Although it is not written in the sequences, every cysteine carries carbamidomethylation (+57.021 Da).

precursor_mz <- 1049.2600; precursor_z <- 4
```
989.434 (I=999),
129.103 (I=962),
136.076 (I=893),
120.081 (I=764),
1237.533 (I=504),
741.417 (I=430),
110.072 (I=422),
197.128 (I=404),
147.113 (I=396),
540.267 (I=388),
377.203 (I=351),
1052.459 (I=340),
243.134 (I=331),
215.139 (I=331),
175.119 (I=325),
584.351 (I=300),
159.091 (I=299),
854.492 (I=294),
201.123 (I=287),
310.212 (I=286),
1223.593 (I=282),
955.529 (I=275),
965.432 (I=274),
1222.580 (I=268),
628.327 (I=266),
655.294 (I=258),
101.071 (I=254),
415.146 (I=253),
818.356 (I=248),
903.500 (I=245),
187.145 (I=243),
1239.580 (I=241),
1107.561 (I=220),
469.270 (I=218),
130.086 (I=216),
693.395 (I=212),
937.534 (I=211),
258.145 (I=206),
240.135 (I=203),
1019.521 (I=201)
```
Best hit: AGEKELILTVLSVPPHEADNLDPSDDSLGQSFYDYTEK via the M+1 peak
Assignment confidence: fairly confident, 90%
Calculated mass: 4192.0012 Da
Intensity explained: 73%
Cleavages seen: 13 of 37
From protein: Sorting nexin-27 (SNX27, Q96L92)
Position in protein: 123-160
Precursor neutral mass: 4193.011 Da (M+1 peak)
Order not fixed by the main ion series: A1-L6, V10-L11, S12-L28, G29-Q30, T36-E37
Peak labels:
a2 101.071
immonium H 110.072
immonium F 120.081
y1-H2O 129.103
y1-NH3 130.086
immonium Y 136.076
y1 147.113
internal LT-CO 187.145
internal VP 197.128
internal TV 201.123
internal LT 215.139
internal EL 243.134
y2-H2O 258.145
y3 377.203
internal DPSD 415.146
b9-H2O 2+ 469.270
y4 540.267
b11 2+ 584.351
b6 628.327
y5 655.294
b7 741.417
y6 818.356
b8 854.492
b9-H2O 937.534
b9 955.529
y7 965.432
y8 1052.459
y10 1237.533

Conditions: The sample comes from Homo sapiens. The sample: material: peripheral blood mononuclear cells; treatment: inflammatory stimulation; extract: cytoplasmic protein fraction; method: Q Exactive, shotgun LC-MS/MS. Enzymatic digestion was performed using trypsin. How were the ions fragmented? By HCD.